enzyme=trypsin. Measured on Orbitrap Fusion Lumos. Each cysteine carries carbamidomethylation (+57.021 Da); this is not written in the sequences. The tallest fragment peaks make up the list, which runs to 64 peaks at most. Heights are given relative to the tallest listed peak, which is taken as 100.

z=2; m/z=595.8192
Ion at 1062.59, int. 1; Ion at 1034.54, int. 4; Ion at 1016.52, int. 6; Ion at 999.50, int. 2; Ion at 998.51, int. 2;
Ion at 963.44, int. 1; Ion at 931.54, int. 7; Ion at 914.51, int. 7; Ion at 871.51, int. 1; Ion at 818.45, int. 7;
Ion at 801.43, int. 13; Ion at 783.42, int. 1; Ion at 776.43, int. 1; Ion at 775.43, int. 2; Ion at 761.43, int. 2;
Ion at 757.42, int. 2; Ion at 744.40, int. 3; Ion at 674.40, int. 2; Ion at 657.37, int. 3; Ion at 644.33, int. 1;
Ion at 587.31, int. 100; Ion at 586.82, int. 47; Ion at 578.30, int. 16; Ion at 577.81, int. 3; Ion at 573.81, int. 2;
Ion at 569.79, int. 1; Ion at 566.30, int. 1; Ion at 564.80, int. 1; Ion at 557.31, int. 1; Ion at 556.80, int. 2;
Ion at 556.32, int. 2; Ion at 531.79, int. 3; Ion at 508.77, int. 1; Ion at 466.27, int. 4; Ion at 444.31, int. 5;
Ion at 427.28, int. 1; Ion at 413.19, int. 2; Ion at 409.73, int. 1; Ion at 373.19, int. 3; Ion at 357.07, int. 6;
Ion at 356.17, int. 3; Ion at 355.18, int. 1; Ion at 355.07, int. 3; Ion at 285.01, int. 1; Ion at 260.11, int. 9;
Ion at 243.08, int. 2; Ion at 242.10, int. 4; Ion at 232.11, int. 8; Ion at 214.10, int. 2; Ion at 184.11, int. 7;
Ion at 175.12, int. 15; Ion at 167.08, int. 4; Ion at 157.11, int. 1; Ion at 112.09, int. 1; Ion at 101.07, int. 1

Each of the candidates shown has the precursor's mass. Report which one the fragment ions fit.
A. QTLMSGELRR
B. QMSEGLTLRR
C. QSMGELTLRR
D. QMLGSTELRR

D: QMLGSTELRR. b and y ions matched: 6 for A, 9 for B, 6 for C and 14 for D.

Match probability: 0.99
What each peak is: 101.07 = a1; 112.09 = imm(R-NH3); 157.11 = y1-H2O; 175.12 = y1; 232.11 = a2; 242.10 = b2-H2O; 243.08 = b2-NH3; 260.11 = b2; 355.18 = b3-H2O; 356.17 = b3-NH3; 373.19 = b3; 409.73 = y7(2+); 413.19 = b4-NH3; 427.28 = y3-NH3; 444.31 = y3; 466.27 = y8(2+); 508.77 = b9(2+); 531.79 = y9(2+); 556.32 = y4-NH3; 586.82 = precursor-H2O(2+); 587.31 = precursor-NH3(2+); 657.37 = y5-NH3; 674.40 = y5; 744.40 = y6-NH3; 761.43 = y6; 801.43 = y7-NH3; 818.45 = y7; 914.51 = y8-NH3; 931.54 = y8; 998.51 = b9-H2O; 999.50 = b9-NH3; 1016.52 = b9; 1062.59 = y9